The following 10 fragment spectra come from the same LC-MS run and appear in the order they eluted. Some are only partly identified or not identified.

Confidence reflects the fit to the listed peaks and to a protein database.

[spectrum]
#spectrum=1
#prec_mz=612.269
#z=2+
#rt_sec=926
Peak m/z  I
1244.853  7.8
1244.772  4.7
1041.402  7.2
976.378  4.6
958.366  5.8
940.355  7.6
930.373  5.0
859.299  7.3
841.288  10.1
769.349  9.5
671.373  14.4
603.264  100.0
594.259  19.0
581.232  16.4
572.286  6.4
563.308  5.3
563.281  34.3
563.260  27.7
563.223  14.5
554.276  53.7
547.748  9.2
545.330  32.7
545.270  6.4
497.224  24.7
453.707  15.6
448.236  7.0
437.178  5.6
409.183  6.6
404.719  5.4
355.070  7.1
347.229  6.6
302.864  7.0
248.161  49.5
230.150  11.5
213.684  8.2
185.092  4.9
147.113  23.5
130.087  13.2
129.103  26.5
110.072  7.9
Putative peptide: ETSHGS(+79.97)PTVTK
Probability: 0.99
Not ruled out: n/a
Cleavages seen: 8 of 10 | Measured neutral mass: 1222.523 Da | Residues the ladder does not order: G5-S6, P7-T8
Ions assigned: prec-H2O²⁺ at 603.264; y(2) at 248.161; prec-H3PO4²⁺ at 563.281; y(5) at 545.330; y(1)-H2O at 129.103; y(9)²⁺ at 497.224; y(1) at 147.113; b(6)-H3PO4 at 581.232; y(8)²⁺ at 453.707; y(7)-H3PO4 at 671.373; y(1)-NH3 at 130.087; y(2)-H2O at 230.150; y(7) at 769.349; y(10)²⁺ at 547.748; imm. H at 110.072; b(8)-H2O at 859.299; y(9)-H3PO4²⁺ at 448.236; y(3) at 347.229; b(9)-H2O at 958.366; b(4)-H2O at 437.178; y(8)-H3PO4²⁺ at 404.719; b(9) at 976.378

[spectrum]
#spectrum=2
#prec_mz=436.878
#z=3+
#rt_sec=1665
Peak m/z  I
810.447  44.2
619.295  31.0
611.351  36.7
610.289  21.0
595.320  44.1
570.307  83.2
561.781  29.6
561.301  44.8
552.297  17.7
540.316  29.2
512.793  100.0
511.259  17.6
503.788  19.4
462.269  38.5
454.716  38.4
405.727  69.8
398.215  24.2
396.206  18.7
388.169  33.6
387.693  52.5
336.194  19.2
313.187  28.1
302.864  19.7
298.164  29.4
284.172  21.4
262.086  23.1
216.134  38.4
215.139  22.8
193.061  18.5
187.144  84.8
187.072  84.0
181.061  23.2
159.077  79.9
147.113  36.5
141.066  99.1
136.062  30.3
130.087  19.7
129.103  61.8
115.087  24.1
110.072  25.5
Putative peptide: ADTISKS(+79.97)ELHK
Probability: 0.98
Not ruled out: n/a
Cleavages seen: 6 of 10 | Measured neutral mass: 1307.612 Da | Residues the ladder does not order: S5-L9
Ions assigned: y(9)-H3PO4²⁺ at 512.793; TI-CO internal at 187.144; b(2) at 187.072; y(10)-H3PO4²⁺ at 570.307; a(2) at 159.077; y(7)-H3PO4²⁺ at 405.727; y(1)-H2O at 129.103; y(7)-H3PO4 at 810.447; y(5)-H3PO4 at 595.320; y(8)-H3PO4²⁺ at 462.269; SK internal at 216.134; y(7)²⁺ at 454.716; y(1) at 147.113; y(10)²⁺ at 619.295; y(9)²⁺ at 561.781; y(5)-H3PO4²⁺ at 298.164; imm. H at 110.072; TI internal at 215.139; y(2) at 284.172; y(10)-H2O²⁺ at 610.289; y(1)-NH3 at 130.087; y(8)²⁺ at 511.259

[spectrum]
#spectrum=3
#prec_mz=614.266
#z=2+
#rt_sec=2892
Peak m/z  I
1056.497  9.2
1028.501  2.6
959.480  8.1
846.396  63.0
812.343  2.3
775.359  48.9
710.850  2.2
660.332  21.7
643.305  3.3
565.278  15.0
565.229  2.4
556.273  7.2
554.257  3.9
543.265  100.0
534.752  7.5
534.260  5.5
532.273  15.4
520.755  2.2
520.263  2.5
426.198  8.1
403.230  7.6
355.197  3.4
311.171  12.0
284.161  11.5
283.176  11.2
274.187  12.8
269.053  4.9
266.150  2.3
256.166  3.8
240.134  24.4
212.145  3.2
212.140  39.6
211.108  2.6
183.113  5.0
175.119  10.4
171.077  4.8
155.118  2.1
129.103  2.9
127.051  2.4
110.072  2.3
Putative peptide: TS(+79.97)LADQEEVR
Probability: 0.85
Not ruled out: T(+79.97)SLADQEEVR [0.15]
The site of the modification is ambiguous.
Cleavages seen: 8 of 9 | Measured neutral mass: 1226.517 Da | Residues the ladder does not order: T1-S2
Ions assigned, assuming the first: y(7) at 846.396; y(6) at 775.359; y(5) at 660.332; y(4) at 532.273; prec-H3PO4²⁺ at 565.278; y(2) at 274.187; b(3)-H3PO4 at 284.161; y(1) at 175.119; y(8) at 959.480; y(3) at 403.230; b(2) at 269.053; b(2)-H3PO4 at 171.077; b(4)-H3PO4 at 355.197; y(5)-NH3 at 643.305; y(9)-H3PO4 at 1028.501

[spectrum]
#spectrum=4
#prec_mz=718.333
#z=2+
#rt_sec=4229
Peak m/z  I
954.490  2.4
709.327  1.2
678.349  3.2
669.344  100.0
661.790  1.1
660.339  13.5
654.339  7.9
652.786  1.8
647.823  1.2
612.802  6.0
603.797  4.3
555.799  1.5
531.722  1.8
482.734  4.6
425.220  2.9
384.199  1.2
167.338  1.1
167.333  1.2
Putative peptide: ASS(+79.97)RPRPDDLEI
Probability: 0.55
Not ruled out: AS(+79.97)SRPRPDDLEI [0.35]
The site of the modification is ambiguous.
Measured neutral mass: 1434.651 Da
Ions assigned, assuming the first: prec-H3PO4²⁺ at 669.344; b(9)-H3PO4²⁺ at 482.734; b(11)-H3PO4²⁺ at 603.797; b(8)-H3PO4²⁺ at 425.220; y(8) at 954.490; b(11)²⁺ at 652.786; b(9)²⁺ at 531.722; y(9)²⁺ at 555.799; prec-H2O²⁺ at 709.327; b(4)-H3PO4 at 384.199

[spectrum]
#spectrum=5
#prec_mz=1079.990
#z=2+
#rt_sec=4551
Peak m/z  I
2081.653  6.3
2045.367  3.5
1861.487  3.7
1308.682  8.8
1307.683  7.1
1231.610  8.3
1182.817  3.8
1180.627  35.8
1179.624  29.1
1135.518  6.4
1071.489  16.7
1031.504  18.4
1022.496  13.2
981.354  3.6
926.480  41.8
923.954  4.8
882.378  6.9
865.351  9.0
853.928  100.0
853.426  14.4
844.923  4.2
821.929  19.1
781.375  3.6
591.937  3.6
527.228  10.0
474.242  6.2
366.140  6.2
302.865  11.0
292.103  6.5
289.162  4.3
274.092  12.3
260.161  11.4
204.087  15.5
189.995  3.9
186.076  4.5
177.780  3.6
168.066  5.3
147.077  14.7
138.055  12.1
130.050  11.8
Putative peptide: QSGT(+79.97)PPGM(+15.99)GAPGVPGAAGVGGAGGR
Probability: 0.80
Not ruled out: QS(+79.97)GTPPGM(+15.99)GAPGVPGAAGVGGAGGR [0.05]
The site of the modification is ambiguous.
Measured neutral mass: 2157.965 Da
Ions assigned, assuming the first: y(12) at 926.480; y(15) M+1 at 1180.627; y(15) at 1179.624; y(21)²⁺ at 853.426; PPGM(+15.99)GA internal at 527.228; y(17) M+1 at 1308.682; y(17) at 1307.683; b(10)-H3PO4 at 882.378; b(13)-H3PO4 at 1135.518; y(6) at 474.242; y(3) at 289.162

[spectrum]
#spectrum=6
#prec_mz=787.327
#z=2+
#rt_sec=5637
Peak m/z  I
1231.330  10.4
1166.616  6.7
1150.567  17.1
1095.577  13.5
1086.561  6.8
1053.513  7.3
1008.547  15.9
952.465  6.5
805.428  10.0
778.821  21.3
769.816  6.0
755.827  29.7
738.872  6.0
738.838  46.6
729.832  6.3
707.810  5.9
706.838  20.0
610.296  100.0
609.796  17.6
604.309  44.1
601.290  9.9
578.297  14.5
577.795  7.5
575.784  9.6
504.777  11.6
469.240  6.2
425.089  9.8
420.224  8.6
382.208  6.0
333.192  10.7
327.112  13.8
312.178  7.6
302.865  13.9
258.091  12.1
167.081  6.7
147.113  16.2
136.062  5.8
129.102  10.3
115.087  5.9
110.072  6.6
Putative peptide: C(+57.02)PS(+79.97)PTM(+15.99)SLPSSWK
Probability: 0.98
Not ruled out: n/a
Cleavages seen: 6 of 12 | Measured neutral mass: 1572.639 Da | Residues the ladder does not order: C1-P2, P4-L8, P9-S10
Ions assigned: y(5) at 604.309; y(11)-H3PO4²⁺ at 609.796; y(1) at 147.113; b(3)-H3PO4 at 327.112; b(2) at 258.091; y(2) at 333.192; y(1)-H2O at 129.102; b(3) at 425.089; y(3) at 420.224

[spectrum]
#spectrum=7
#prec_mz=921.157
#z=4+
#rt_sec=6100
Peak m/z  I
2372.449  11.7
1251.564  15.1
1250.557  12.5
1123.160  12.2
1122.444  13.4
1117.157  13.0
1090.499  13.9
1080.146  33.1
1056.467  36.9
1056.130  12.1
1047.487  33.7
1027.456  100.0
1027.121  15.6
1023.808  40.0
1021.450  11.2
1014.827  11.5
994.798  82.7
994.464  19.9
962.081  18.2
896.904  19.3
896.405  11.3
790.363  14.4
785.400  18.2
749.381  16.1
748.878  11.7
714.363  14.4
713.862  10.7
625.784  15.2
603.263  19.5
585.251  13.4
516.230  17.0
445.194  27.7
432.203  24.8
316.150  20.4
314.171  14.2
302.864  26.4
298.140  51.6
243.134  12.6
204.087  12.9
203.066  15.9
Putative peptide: DSLEASPVLEDNSSHKT(+79.97)PDSLEPSPLKES(+79.97)PC(+57.02)R
Probability: 0.35
Not ruled out: DSLEASPVLEDNS(+79.97)SHKTPDSLEPSPLKES(+79.97)PC(+57.02)R [0.20]; DSLEASPVLEDNSS(+79.97)HKTPDSLEPSPLKES(+79.97)PC(+57.02)R [0.20]; DSLEASPVLEDNSSHKT(+79.97)PDSLEPS(+79.97)PLKESPC(+57.02)R [0.05]
The site of the modification is ambiguous.
Measured neutral mass: 3680.599 Da
Ions assigned, assuming the first: b(3)-H2O at 298.140; y(27)³⁺ M+1 at 1056.467; b(4) at 445.194; y(3) at 432.203; b(3) at 316.150; b(6) at 603.263; y(15)²⁺ M+1 at 896.904; b(5) at 516.230; b(2) at 203.066; y(26)³⁺ at 1027.121; y(10)²⁺ at 625.784; y(10) M+1 at 1251.564; y(13)²⁺ at 790.363; LEA internal at 314.171; b(6)-H2O at 585.251; y(10) at 1250.557; y(27)³⁺ at 1056.130; y(15)²⁺ at 896.405

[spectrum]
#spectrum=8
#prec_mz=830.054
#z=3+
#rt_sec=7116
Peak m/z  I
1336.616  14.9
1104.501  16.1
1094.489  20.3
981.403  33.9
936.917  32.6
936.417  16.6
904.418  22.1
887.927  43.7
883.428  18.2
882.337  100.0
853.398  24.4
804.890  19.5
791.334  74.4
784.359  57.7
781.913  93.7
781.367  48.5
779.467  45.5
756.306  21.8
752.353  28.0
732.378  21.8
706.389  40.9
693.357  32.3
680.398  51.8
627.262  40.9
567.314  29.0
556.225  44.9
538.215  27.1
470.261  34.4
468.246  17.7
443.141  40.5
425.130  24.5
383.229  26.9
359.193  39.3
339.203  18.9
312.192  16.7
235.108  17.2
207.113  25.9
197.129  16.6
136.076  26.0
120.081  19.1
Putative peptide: YAPTIAPS(+79.97)PEDGFEVQPLHPDK
Probability: 0.60
Not ruled out: n/a
Measured neutral mass: 2487.140 Da
Ions assigned: y(6) at 706.389; y(3) at 359.193; y(16)²⁺ M+1 at 936.917; imm. Y at 136.076; a(2) at 207.113; imm. F at 120.081; b(2) at 235.108; y(16)²⁺ at 936.417

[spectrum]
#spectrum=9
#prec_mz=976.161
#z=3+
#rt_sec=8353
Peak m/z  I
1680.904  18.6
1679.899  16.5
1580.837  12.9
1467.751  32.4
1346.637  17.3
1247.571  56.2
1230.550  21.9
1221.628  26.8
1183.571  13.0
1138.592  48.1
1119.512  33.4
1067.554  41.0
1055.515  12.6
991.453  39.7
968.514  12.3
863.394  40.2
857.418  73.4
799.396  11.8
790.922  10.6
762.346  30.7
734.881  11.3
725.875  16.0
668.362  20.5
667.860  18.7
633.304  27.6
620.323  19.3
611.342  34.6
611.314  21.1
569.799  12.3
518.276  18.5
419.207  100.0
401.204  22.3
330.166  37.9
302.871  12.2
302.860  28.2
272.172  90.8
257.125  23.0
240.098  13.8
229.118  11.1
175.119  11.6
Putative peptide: IPVPSS(+79.97)PVPIATIDLVQQQTEDVM(+15.99)PR
Probability: 0.70
Not ruled out: IPVPS(+79.97)SPVPIATIDLVQQQTEDVM(+15.99)PR [0.30]
The site of the modification is ambiguous.
Measured neutral mass: 2925.461 Da
Ions assigned, assuming the first: y(3) at 419.207; y(2) at 272.172; b(8) at 857.418; y(10) at 1247.571; b(11) at 1138.592; b(10) at 1067.554; y(7) at 863.394; y(8) at 991.453; TID internal at 330.166; PIATID internal at 611.342; y(9) at 1119.512; b(14) at 1467.751; y(6) at 762.346; y(5) at 633.304; b(12)-H2O at 1221.628; QQ internal at 257.125; ATID internal at 401.204; y(10)-NH3 at 1230.550; b(16) M+1 at 1680.904; y(4) at 518.276; y(11) at 1346.637; b(16) at 1679.899; y(10)-CH4SO at 1183.571; b(15) at 1580.837; y(9)-CH4SO at 1055.515; y(7)-CH4SO at 799.396; y(1) at 175.119; ID internal at 229.118

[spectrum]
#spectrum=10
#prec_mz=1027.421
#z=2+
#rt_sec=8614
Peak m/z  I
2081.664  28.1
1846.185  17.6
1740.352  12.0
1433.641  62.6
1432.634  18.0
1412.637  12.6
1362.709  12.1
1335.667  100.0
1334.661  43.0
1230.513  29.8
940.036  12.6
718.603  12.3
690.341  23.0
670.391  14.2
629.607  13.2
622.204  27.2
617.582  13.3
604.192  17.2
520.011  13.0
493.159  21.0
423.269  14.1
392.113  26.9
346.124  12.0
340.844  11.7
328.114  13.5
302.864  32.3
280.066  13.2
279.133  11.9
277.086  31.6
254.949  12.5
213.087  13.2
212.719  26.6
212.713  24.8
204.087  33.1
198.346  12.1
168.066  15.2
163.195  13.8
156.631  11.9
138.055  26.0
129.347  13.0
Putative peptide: M(+15.99)EDTEPFSAELLS(+79.97)AMMR
Probability: 0.90
Not ruled out: n/a
Cleavages seen: 4 of 16 | Measured neutral mass: 2052.827 Da | Residues the ladder does not order: M1-E2, P6-R17
Ions assigned: y(12)-H3PO4 at 1334.661; b(2) at 277.086; b(5) at 622.204; b(3) at 392.113; y(6)-H3PO4 at 690.341; b(4) at 493.159; y(12) at 1432.634; b(5)-H2O at 604.192; b(3)-CH4SO at 328.114; b(2)-CH4SO at 213.087; EDT internal at 346.124

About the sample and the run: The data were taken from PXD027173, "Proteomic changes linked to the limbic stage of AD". The sample was obtained from Homo sapiens. Cryostat sections lysed in SDS/DTT, alkylated, ethanol precipitated; lysines chemically acetylated with NAS-d3 for global/acetylome, or Fe(III)-IMAC phosphopeptide enrichment; tryptic digestion; nanoLC C18 on Q Exactive HF-X, top20 or top15 DDA. Sample details: material: brain tissue, entorhinal cortex; clinical group: Alzheimer's disease (Braak stage III-IV); extract: Fe(III)-IMAC phosphopeptide enrichment. The protein sample was treated with trypsin for digestion. The experiment used HCD for fragmentation.